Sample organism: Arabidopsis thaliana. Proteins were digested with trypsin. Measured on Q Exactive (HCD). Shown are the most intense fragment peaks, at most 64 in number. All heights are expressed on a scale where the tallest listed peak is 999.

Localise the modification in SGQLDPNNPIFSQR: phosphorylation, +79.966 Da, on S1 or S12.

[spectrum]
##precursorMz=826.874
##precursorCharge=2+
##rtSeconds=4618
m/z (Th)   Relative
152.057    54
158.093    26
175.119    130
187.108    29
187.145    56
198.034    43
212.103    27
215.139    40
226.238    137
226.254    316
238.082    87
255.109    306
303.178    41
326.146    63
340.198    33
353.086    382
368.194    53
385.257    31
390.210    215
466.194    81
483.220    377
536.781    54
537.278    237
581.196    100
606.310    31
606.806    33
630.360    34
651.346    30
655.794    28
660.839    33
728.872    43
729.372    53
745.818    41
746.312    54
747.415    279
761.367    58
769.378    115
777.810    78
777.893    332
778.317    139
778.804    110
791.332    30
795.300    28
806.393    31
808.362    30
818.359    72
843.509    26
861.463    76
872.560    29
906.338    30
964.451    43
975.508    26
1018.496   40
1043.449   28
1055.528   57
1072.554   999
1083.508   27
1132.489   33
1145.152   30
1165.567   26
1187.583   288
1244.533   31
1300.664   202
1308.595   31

The site is S1: S[Phospho]GQLDPNNPIFSQR. The observation of b3+ at 353.086, y9+ at 1072.554 and y10+ at 1187.583 is consistent with S1 and inconsistent with S12.

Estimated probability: 0.99
Peak identities:
y1+	175.119
y2+	303.178
y3+	390.210
y4+	537.278
y6+	747.415
y7+	861.463
y8+	975.508
y9+	1072.554
y9++	536.781
y10+	1187.583
y11+	1300.664
b3+	353.086
b5+	581.196
b8+	906.338
y1-NH3+	158.093
y9-NH3+	1055.528
b3-H3PO4+	255.109
b4-H3PO4+	368.194
b5-H3PO4+	483.220
b8-H3PO4+	808.362
b10-H3PO4+	1018.496
b11-H3PO4+	1165.567
prec-H3PO4++	777.893
prec-NH3++	818.359
int PN	212.103
int PNN	326.146